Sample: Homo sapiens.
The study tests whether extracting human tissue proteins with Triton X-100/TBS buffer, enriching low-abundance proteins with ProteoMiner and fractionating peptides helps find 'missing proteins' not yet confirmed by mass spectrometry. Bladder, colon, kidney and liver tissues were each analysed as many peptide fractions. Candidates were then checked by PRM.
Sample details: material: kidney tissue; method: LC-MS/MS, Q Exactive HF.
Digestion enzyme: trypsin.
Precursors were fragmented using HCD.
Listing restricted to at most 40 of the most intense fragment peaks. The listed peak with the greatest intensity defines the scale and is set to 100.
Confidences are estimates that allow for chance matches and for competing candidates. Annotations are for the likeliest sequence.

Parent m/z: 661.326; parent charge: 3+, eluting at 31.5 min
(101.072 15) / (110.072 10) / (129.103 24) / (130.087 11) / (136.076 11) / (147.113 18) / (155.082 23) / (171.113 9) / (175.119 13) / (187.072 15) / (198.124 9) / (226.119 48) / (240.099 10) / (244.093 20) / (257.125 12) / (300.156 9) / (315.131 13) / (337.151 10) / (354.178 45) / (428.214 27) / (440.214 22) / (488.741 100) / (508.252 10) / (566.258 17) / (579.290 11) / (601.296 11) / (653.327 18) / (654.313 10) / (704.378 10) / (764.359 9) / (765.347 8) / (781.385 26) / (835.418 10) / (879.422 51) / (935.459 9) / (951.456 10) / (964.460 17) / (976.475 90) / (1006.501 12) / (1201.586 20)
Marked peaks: {"y1 +K": 147.113, "y5": 654.313, "y7 +PQ": 879.422, "y7++": 440.214, "y8 +P": 976.475, "y8++": 488.741, "y11 +PGA": 1201.586, "y11++": 601.296, "b2 +IG": 171.113, "b3 +Q[Deamidated]": 300.156, "b4 +Q": 428.214, "b6 +PQ": 653.327, "b7 +Q": 781.385, "b9 +PG": 935.459, "b10 +A": 1006.501, "y1-H2O": 129.103, "y1-NH3": 130.087, "y6-NH3": 765.347, "b7-NH3": 764.359, "int PG": 155.082, "int GQ[Deamidated]": 187.072, "int QP-CO": 198.124, "int QP": 226.119, "int QD": 244.093, "int QQ": 257.125, "int GQ[Deamidated]Q": 315.131, "int QPQ": 354.178, "int PQQPG": 508.252, "int PPQQD": 566.258, "int PQQPGA": 579.290, "immonium Q": 101.072, "immonium Y": 136.076}
Ranked matches:
#1 IGQ[Deamidated]QPQQPGAPPQQDYTK	0.95
Formula: C86H132N24O30 | Calculated mass: 1980.9541 Da | Protein: Far upstream element-binding protein 2 (KHSRP, Q92945)